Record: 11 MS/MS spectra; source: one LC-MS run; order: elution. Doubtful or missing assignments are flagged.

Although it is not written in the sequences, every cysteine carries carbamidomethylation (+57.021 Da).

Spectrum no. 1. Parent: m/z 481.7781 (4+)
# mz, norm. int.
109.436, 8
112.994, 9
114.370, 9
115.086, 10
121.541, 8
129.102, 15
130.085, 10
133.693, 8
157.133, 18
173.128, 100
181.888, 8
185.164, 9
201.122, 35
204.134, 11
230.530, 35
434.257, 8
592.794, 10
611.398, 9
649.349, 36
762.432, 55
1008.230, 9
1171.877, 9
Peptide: SISLAIGLFFLM(+15.99)DVLLR
How sure: weak, 60%
Lower-ranked matches: -
Peak identities: 173.128: a2, 201.122: b2, 762.432: y6

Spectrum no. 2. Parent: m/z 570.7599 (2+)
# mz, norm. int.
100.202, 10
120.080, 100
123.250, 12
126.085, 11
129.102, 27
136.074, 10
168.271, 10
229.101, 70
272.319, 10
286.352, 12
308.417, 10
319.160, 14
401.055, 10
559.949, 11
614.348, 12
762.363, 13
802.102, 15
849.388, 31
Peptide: GSFSDTGLGDGK
How sure: strong, 90%
Lower-ranked matches: -
Molecular formula: C47H73N13O20; Monoisotopic mass: 1139.5095 Da; Precursor mass error: -3.7 ppm; Cleavages seen: 3 of 11; Species: Homo sapiens; Order not shown by the fragments: G1-F3, D5-G9, D10-K12
Peak identities: 120.080: immonium F, 129.102: y1-H2O, 319.160: y3, 762.363: y8, 849.388: y9

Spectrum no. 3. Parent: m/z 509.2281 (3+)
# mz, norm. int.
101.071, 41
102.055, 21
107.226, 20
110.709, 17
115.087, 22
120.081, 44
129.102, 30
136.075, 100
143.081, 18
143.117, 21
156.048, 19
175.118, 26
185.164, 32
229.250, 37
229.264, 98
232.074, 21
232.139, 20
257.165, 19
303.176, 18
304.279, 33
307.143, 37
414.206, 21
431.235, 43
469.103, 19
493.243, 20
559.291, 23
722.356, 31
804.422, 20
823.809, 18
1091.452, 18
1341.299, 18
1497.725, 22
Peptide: SGDACIAEYQQAGR
How sure: strong, 90%
Lower-ranked matches: -
Molecular formula: C61H96N20O24S; Monoisotopic mass: 1524.6627 Da; Precursor mass error: -0.2 ppm; Cleavages seen: 6 of 13; Species: Escherichia coli; Order not shown by the fragments: S1-E8
Peak identities: 101.071: immonium Q, 102.055: immonium E, 136.075: immonium Y, 175.118: y1, 232.139: y2, 303.176: y3, 414.206: y4-NH3, 431.235: y4, 559.291: y5, 722.356: y6

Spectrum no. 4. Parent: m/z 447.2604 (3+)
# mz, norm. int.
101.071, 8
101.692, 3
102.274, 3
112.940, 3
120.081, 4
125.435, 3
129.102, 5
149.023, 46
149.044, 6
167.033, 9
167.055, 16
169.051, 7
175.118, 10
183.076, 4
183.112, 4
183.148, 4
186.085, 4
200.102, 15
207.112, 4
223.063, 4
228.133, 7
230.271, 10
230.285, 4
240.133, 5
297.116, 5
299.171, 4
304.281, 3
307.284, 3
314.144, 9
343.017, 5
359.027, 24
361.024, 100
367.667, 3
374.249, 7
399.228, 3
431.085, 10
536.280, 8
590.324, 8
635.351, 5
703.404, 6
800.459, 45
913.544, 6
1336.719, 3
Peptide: INAQLPLTDKAR
How sure: very strong, 99%
Lower-ranked matches: -
Molecular formula: C58H102N18O18; Monoisotopic mass: 1338.7619 Da; Precursor mass error: -1.9 ppm; Cleavages seen: 8 of 11; Species: Homo sapiens; Order not shown by the fragments: I1-N2, T8-D9, K10-A11
Peak identities: 101.071: immonium Q, 175.118: y1, 228.133: b2, 299.171: b3, 314.144: internal NAQ, 374.249: y3, 590.324: y5, 703.404: y6, 800.459: y7, 913.544: y8

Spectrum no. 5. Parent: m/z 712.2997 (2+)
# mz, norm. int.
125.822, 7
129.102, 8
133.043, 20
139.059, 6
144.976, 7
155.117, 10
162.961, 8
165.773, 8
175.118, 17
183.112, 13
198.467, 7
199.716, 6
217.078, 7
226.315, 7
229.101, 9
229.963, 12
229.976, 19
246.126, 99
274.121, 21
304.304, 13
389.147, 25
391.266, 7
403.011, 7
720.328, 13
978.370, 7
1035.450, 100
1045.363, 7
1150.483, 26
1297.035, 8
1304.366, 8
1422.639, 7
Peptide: CLDPSMTEWER
How sure: strong, 90%
Lower-ranked matches: -
Molecular formula: C59H90N16O21S2; Monoisotopic mass: 1422.5908 Da; Precursor mass error: -4.2 ppm; Cleavages seen: 4 of 10; Species: Homo sapiens; Order not shown by the fragments: C1-L2, P4-M6, T7-E10
Peak identities: 133.043: a1, 175.118: y1, 246.126: a2, 274.121: b2, 389.147: b3, 720.328: y5, 1035.450: y8, 1150.483: y9

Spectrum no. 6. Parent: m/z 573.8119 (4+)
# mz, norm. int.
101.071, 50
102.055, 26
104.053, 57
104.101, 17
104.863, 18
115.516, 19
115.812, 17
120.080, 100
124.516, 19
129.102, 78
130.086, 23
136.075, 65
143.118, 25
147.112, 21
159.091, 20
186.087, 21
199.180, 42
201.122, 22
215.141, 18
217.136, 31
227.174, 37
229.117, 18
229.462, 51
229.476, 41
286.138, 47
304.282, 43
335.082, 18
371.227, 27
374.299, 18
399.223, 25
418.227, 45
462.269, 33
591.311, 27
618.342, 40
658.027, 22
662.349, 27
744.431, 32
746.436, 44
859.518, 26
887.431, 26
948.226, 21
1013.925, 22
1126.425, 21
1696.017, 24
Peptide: KAYVEANQMLGDLIKVTPSSK
How sure: strong, 90%
Lower-ranked matches: -
Molecular formula: C101H170N26O32S; Monoisotopic mass: 2291.2195 Da; Precursor mass error: -0.4 ppm; Cleavages seen: 9 of 20; Species: Homo sapiens; Order not shown by the fragments: K1-V4, N7-L13, V16-T17
Peak identities: 101.071: immonium Q, 102.055: immonium E, 104.053: immonium M, 129.102: y1-H2O, 130.086: y1-NH3, 136.075: immonium Y, 147.112: y1, 286.138: internal LGD, 399.223: internal LGDL, 418.227: y4, 462.269: b4, 591.311: b5, 618.342: y6, 658.027: b18+++, 662.349: b6, 746.436: y7, 859.518: y8, 887.431: b8-NH3

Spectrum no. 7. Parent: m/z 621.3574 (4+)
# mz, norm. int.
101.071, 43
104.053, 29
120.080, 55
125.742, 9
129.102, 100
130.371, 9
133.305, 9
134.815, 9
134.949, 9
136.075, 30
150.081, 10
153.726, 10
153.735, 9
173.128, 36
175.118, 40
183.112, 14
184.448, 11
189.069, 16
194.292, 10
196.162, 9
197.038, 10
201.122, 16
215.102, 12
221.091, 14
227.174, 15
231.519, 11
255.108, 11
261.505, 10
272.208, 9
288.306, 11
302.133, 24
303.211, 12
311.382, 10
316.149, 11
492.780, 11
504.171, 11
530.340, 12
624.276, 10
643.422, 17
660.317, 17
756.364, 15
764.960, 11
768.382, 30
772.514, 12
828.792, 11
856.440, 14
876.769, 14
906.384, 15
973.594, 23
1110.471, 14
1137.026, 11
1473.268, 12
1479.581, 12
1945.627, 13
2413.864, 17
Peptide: LSDVLKPLTDAQVEAMKLGAVKR
How sure: strong, 90%
Lower-ranked matches: -
Molecular formula: C109H192N30O33S; Monoisotopic mass: 2481.3989 Da; Precursor mass error: +0.6 ppm; Cleavages seen: 8 of 22; Species: Homo sapiens; Order not shown by the fragments: L1-S2, V4-E14, A15-M16, G19-V21
Peak identities: 101.071: immonium Q, 104.053: immonium M, 173.128: a2, 175.118: y1, 183.112: b2-H2O, 201.122: b2, 302.133: internal SDV, 303.211: y2, 316.149: b3, 530.340: y5, 643.422: y6, 856.440: b16++, 973.594: y9

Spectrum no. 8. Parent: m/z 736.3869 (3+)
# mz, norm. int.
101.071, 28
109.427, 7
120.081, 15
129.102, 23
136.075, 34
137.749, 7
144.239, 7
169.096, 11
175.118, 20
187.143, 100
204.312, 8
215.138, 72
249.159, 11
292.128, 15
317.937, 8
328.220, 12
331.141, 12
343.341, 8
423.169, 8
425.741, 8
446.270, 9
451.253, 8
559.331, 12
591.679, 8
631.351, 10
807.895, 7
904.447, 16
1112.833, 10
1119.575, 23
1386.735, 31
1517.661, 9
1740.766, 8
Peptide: TLIYQMAPAVSKTEDVWVR
How sure: strong, 90%
Lower-ranked matches: -
Molecular formula: C100H159N25O29S; Monoisotopic mass: 2206.1456 Da; Precursor mass error: -3.1 ppm; Cleavages seen: 7 of 18; Species: Homo sapiens; Order not shown by the fragments: T1-L2, Y4-A7, P8-V10, S11-K12, T13-D15, V16-V18
Peak identities: 101.071: immonium Q, 136.075: immonium Y, 169.096: internal AP, 175.118: y1, 187.143: a2, 215.138: b2, 292.128: internal YQ, 328.220: b3, 331.141: internal QMA, 423.169: internal YQM, 559.331: y4, 904.447: y7, 1119.575: y9, 1386.735: y12

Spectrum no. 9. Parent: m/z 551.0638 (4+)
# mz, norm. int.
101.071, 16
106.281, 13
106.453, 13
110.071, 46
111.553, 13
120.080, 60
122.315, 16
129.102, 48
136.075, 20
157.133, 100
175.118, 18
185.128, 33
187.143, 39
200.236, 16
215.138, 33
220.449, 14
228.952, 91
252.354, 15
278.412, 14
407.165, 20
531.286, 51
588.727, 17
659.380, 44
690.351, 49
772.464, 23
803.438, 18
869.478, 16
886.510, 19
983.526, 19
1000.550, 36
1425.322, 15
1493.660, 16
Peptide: AIGPHDVLATLLNNLKVQER
How sure: strong, 90%
Lower-ranked matches: -
Molecular formula: C97H165N29O29; Monoisotopic mass: 2200.2328 Da; Precursor mass error: -3.0 ppm; Cleavages seen: 9 of 19; Species: Homo sapiens; Order not shown by the fragments: A1-I2, G3-V7, A9-L12, V17-E19
Peak identities: 101.071: immonium Q, 110.071: immonium H, 157.133: a2, 175.118: y1, 185.128: b2, 187.143: internal TL-CO, 215.138: internal TL, 407.165: internal GPHD, 531.286: y4, 659.380: y5, 690.351: b7, 772.464: y6, 803.438: b8, 869.478: y7-NH3, 886.510: y7, 983.526: y8-NH3, 1000.550: y8

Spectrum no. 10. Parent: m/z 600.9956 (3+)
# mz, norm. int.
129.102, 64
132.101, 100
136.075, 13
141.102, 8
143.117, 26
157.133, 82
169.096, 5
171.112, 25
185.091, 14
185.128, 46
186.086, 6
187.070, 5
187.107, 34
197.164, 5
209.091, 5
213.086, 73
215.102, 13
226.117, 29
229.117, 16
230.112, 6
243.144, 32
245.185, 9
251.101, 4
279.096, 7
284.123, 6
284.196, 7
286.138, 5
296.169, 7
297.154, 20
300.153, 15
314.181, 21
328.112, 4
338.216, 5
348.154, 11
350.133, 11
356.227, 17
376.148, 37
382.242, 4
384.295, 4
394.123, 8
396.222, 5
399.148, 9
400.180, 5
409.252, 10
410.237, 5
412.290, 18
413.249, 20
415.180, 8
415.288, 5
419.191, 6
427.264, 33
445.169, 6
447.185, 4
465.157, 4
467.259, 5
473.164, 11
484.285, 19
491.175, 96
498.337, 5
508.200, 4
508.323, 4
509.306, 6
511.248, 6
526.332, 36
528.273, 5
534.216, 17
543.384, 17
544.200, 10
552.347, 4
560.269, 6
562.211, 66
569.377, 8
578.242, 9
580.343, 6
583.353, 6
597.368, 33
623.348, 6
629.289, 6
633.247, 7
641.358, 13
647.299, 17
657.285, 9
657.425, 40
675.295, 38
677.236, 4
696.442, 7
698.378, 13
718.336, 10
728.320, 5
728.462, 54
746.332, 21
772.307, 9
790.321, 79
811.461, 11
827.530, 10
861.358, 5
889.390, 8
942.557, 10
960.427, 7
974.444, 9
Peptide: LAPDYDALDVANKIGII
How sure: very strong, 99%
Lower-ranked matches: -
Molecular formula: C82H133N19O26; Monoisotopic mass: 1799.9669 Da; Precursor mass error: -1.1 ppm; Cleavages seen: 12 of 16; Species: Homo sapiens; Order not shown by the fragments: L1-A2, P3-Y5, I14-G15
Peak identities: 132.101: y1, 136.075: immonium Y, 157.133: a2, 185.128: b2, 245.185: y2, 284.123: internal APD, 284.196: y3-H2O, 286.138: internal DVA, 300.153: internal DAL, 314.181: internal ANK, 350.133: internal YDA, 356.227: internal NKI, 376.148: internal PDY, 394.123: internal DYD, 400.180: internal DVAN, 412.290: internal KIGI, 413.249: internal VANK, 415.180: internal DALD, 415.288: y4, 427.264: internal ANKI, 447.185: internal APDY, 465.157: internal DYDA, 491.175: internal PDYD, 543.384: y5, 560.269: b5, 562.211: internal PDYDA, 647.299: a6, 657.285: b6-H2O, 657.425: y6, 675.295: b6, 718.336: a7, 728.320: b7-H2O, 728.462: y7, 746.332: b7, 827.530: y8, 942.557: y9, 974.444: b9

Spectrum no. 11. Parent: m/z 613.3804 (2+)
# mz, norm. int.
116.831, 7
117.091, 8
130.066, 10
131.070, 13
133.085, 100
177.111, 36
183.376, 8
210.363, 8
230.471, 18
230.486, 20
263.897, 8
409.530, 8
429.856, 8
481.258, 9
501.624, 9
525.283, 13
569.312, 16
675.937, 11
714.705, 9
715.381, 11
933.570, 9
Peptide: LVPQMRKVVR
How sure: weak, 60%
Lower-ranked matches: -
Peak identities: 569.312: b5

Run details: The sample derives from Homo sapiens. Conditions of this sample: strain: HEK293T; material: cells, streptavidin pull-down of biotinylated proteins; treatment: biotin; dose: 500 µM biotin; time: 0.5 h biotin labelling; medium: DMEM with 10% fetal bovine serum. Proteins were proteolysed with trypsin. Precursors were fragmented using HCD; instrument: LTQ Orbitrap Velos.